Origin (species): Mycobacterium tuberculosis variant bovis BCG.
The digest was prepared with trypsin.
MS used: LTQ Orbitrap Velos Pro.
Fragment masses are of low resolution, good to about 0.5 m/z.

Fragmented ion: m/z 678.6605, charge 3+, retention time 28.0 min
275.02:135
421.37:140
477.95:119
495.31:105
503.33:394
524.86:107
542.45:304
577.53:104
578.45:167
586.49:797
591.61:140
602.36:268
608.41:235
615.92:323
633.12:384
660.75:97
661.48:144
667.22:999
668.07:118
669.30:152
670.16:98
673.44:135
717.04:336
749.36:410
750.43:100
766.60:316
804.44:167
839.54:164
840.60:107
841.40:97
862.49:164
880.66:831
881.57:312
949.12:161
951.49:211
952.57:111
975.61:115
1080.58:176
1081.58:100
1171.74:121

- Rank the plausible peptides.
  HHGEGGEHLEFMAVGTAVR
Confidence: 99%

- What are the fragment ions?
  y17++ = 880.66 | y5 = 503.33 | y18+++ = 633.12 | b13++ = 717.04 | b11++ = 615.92 | b14++ = 766.60 | b10++ = 542.45 | y6 = 602.36 | y9 = 951.49 | y10 = 1080.58 | y8 = 804.44 | y18++ = 949.12 | b8++ = 421.37 | b2 = 275.02 | y7 = 673.44 | b9++ = 477.95 | y9 isotope = 952.57 | y10 isotope = 1081.58

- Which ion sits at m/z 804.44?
  m/z 804.44 is assigned as y8, that is, the last 8 residues (MAVGTAVR), charge 1+.